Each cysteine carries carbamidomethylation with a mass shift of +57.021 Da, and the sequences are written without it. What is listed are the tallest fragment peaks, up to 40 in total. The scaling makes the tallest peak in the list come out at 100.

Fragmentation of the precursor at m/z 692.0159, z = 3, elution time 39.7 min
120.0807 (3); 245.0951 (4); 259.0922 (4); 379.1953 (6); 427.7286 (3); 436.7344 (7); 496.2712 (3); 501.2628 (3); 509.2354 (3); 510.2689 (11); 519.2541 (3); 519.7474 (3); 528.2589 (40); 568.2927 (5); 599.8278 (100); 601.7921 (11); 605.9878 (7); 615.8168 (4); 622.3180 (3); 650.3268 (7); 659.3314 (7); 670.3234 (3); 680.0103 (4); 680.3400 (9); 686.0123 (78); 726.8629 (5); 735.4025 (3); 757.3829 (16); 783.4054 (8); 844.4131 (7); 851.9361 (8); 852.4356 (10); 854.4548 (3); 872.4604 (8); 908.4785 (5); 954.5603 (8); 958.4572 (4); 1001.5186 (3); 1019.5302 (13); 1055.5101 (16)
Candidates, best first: {"EELHLLHFPNSPEENLR": "99%"}
Modifications: none
Monoisotopic mass: 2073.0280 Da
Cleavages seen: 10 of 16
Precursor neutral mass: 2073.026 Da
Peak labels:
120.0807 → Imm-F
259.0922 → b2+
379.1953 → y6++
427.7286 → b7-H2O++
436.7344 → b7++
501.2628 → b8-H2O++
509.2354 → b4+
510.2689 → b8++
519.2541 → y9-H2O++
519.7474 → y9-NH3++
528.2589 → y9++
568.2927 → y14+++
601.7921 → y10++
605.9878 → y15+++
615.8168 → b10++
622.3180 → b5+
650.3268 → b11-H2O++
659.3314 → b11++
670.3234 → y11++
686.0123 → prec-H2O+++
726.8629 → y12++
735.4025 → b6+
757.3829 → y6+
783.4054 → y13++
844.4131 → y7+
851.9361 → y14++
852.4356 → y14++ 13C
854.4548 → b7-H2O+
872.4604 → b7+
908.4785 → y15++
958.4572 → y8+
1001.5186 → b8-H2O+
1019.5302 → b8+
1055.5101 → y9+

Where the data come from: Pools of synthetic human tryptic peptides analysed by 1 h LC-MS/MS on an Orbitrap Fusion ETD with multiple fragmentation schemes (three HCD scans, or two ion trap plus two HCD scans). Sample details: run type: standard. Note that fragmentation was by HCD. These are synthetic peptides, not a digest.